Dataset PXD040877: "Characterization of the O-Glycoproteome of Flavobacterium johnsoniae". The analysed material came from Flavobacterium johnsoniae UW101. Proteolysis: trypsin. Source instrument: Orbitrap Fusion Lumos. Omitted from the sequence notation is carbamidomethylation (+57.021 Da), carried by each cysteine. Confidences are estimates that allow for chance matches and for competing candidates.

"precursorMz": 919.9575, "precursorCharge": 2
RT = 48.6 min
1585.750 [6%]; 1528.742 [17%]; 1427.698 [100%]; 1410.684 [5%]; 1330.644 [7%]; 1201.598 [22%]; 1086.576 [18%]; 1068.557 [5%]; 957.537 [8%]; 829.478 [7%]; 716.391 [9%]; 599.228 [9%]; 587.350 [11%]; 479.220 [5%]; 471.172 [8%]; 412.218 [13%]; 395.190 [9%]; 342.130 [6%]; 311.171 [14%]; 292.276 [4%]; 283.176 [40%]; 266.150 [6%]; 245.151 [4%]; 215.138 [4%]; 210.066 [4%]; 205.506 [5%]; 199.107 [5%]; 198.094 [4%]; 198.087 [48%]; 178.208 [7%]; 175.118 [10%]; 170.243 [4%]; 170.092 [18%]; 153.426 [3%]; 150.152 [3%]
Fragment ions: [(175.12, "y1 +R"), (587.35, "y5"), (716.39, "y6 +E"), (829.48, "y7 +I"), (957.54, "y8 +Q"), (1086.58, "y9 +E"), (1201.60, "y10 +D"), (1330.64, "y11 +E"), (1427.70, "y12 +P"), (1528.74, "y13 +T"), (198.09, "b2 +(+26)-NG"), (311.17, "b3 +L"), (412.22, "b4 +T"), (1068.56, "y9-H2O"), (395.19, "b4-NH3"), (170.09, "a2"), (283.18, "a3"), (199.11, "int. TP"), (215.14, "int. LT"), (342.13, "int. PED"), (471.17, "int. PEDE"), (599.23, "int. PEDEQ")]
Peptide: (+26)-NGLTPEDEQIEALVER
Match confidence: probable, 90%
Alternative assignments: none
Monoisotopic mass: 1837.9058 Da
Share of listed intensity explained: 86%
Bonds covered: 11 of 15
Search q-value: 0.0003
Organism: Flavobacterium johnsoniae
Measured neutral mass: 1837.900 Da
Stretches of unproven order: N1-G2, A12-E15